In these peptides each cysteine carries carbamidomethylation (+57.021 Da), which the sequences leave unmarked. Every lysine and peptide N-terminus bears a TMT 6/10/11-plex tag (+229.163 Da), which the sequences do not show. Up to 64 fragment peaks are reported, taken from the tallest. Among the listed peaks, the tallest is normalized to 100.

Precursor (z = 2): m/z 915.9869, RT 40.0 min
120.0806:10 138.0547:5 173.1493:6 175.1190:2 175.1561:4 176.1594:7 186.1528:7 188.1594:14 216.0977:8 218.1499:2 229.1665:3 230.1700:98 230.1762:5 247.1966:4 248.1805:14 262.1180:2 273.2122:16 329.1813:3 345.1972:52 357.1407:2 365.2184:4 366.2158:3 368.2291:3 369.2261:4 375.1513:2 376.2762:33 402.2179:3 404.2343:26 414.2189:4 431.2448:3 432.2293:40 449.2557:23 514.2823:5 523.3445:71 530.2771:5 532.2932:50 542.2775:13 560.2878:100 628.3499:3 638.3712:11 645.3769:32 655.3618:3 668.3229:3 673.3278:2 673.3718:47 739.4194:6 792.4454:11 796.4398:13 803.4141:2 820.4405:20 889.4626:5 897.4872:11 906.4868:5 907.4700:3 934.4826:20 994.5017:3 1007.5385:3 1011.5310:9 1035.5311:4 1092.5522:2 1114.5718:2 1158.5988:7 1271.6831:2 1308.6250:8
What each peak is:
mz,ion
376.2762,y1
523.3445,y2
638.3712,y3
739.4194,y4
796.4398,y5
897.4872,y6
1011.5310,y7
1158.5988,y8
1271.6831,y9
345.1972,b1
432.2293,b2
560.2878,b3
673.3718,b4
820.4405,b5
934.4826,b6
1035.5311,b7
1092.5522,b8
1308.6250,b10
994.5017,y7-NH3
414.2189,b2-H2O
542.2775,b3-H2O
655.3618,b4-H2O
803.4141,b5-NH3
404.2343,a2
532.2932,a3
645.3769,a4
792.4454,a5
906.4868,a6
1007.5385,a7
907.4700,prec-NH3 2+
216.0977,int. SQ
262.1180,int. FN
329.1813,int. SQL
375.1513,int. TGTD
120.0806,F immonium
230.1700,intact tag
Peptide matches:
1) DSQLFNTGTDFK (prob. 99%)
PTMs: only the fixed ones
Molecular formula: C76[13C]8H129N17[15N]2O26
Monoisotopic mass: 1829.9565 Da
Matched intensity: 82%
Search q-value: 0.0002
Organism: Rattus norvegicus
Precursor neutral mass: 1829.959 Da

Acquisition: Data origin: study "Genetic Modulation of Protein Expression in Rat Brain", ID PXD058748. The analysed material came from Rattus norvegicus. Conditions of this sample: material: whole brain. The digest was prepared with trypsin. The instrument was Orbitrap Fusion, and the fragmentation method was HCD.